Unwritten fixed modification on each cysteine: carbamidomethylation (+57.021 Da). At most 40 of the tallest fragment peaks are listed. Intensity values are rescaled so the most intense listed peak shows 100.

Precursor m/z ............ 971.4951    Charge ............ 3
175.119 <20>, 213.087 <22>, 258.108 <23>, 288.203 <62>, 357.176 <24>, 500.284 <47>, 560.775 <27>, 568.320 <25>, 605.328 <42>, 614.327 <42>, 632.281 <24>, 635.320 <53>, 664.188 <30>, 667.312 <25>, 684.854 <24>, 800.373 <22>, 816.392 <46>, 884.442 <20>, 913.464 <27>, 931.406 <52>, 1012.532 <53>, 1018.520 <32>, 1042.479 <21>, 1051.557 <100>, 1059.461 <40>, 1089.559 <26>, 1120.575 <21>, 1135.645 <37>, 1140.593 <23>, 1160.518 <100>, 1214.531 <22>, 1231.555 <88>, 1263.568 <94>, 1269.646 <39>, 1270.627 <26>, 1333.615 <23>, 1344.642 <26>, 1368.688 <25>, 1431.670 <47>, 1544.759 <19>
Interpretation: KPSETQELVQQ[Deamidated]VLSLATQDSDNPDLR [likely, 80%]; else KPSETQELVQ[Deamidated]QVLSLATQDSDNPDLR [unlikely, 10%]
The fragments leave the site open.
From protein: AP-2 complex subunit beta (AP2B1, P63010) | Protein positions: 495-520
Fragment assignments (top candidate): y1 at 175.119; y2 at 288.203; y4 at 500.284; y5 at 614.327; y7 at 816.392; y8 at 931.406; y9 at 1059.461; y10 at 1160.518; y11 at 1231.555; y12 at 1344.642; y13 at 1431.670; y14 at 1544.759; b7 at 800.373; b8 at 913.464; b9 at 1012.532; b10 at 1140.593; b11 at 1269.646; b11^2 at 635.320; b12 at 1368.688; b12^2 at 684.854; y11-NH3 at 1214.531; int. PD at 213.087; int. QE at 258.108; int. VQQ[Deamidated] at 357.176

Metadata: This sample is of Homo sapiens origin. Experimental condition: strain: NB4; material: cells; medium: RPMI-1640; method: label-free nanoLC-MS/MS, Q Exactive, Top10 HCD. Proteins were cut into peptides with trypsin. Fragmentation mode: HCD.